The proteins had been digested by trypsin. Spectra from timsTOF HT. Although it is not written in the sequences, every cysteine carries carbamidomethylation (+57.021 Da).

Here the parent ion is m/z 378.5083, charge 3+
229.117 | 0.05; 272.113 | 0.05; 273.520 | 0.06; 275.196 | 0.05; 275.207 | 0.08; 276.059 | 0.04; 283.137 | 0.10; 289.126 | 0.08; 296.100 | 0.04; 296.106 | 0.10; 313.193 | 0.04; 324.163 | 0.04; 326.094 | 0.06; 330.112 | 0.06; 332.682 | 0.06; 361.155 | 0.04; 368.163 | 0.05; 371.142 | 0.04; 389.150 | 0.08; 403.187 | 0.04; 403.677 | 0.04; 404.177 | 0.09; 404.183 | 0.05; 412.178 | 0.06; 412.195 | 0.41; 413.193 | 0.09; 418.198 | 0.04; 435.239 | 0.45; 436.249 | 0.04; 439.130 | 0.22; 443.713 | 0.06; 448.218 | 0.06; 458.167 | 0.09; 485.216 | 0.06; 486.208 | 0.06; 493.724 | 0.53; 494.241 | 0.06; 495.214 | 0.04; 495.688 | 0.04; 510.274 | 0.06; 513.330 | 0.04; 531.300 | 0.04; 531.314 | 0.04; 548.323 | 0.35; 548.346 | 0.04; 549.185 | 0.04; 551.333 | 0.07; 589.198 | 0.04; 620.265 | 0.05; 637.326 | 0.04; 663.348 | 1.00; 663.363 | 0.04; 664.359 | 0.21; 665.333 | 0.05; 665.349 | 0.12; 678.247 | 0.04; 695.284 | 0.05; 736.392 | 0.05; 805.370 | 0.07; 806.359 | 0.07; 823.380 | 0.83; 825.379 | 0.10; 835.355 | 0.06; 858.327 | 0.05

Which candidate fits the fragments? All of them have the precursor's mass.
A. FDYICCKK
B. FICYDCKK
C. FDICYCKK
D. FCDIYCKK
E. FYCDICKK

E, namely FYCDICKK.

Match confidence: 99%
Annotated peaks: y5 (663.348) | y6 (823.380) | y7++ (493.724) | y3 (435.239) | y6++ (412.195) | y4 (548.323) | internal YCD (439.130) | internal CDI (389.150) | y2 (275.207) | y6-NH3 (806.359) | y6-H2O (805.370) | y7-NH3++ (485.216) | internal DI (229.117) | y4-NH3 (531.300) | y6-NH3++ (403.677) | y6-H2O++ (403.187)